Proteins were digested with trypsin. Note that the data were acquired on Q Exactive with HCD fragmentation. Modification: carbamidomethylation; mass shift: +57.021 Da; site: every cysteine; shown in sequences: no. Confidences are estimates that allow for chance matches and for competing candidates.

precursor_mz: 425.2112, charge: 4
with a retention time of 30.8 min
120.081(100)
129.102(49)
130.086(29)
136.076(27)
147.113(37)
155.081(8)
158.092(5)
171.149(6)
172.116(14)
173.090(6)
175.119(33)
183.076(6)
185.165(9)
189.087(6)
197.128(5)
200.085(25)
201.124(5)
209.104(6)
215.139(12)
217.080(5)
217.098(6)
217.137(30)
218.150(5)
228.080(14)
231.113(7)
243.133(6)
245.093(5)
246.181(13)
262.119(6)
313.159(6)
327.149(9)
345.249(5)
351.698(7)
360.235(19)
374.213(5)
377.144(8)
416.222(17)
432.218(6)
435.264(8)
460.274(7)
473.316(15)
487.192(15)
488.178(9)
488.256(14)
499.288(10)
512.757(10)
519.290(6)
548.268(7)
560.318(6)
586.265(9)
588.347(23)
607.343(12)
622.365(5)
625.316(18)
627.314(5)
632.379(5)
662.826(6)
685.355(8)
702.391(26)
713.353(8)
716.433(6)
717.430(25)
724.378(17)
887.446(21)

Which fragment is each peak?
y1 = 175.119; y3 = 374.213; y4 = 488.256; y5 = 625.316; y5²⁺ = 313.159; y6 = 724.378; y7 = 887.446; y8²⁺ = 512.757; y9²⁺ = 548.268; y11²⁺ = 627.314; y12²⁺ = 662.826; y1-NH3 = 158.092; a2 = 217.137; Imm-Y = 136.076

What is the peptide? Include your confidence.
MLEASAAHYVHNAQR
Match probability: 0.99

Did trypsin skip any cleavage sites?
There are none.

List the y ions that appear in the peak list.
y1, y3, y4, y5, y6, y7, y8, y9, y11 and y12.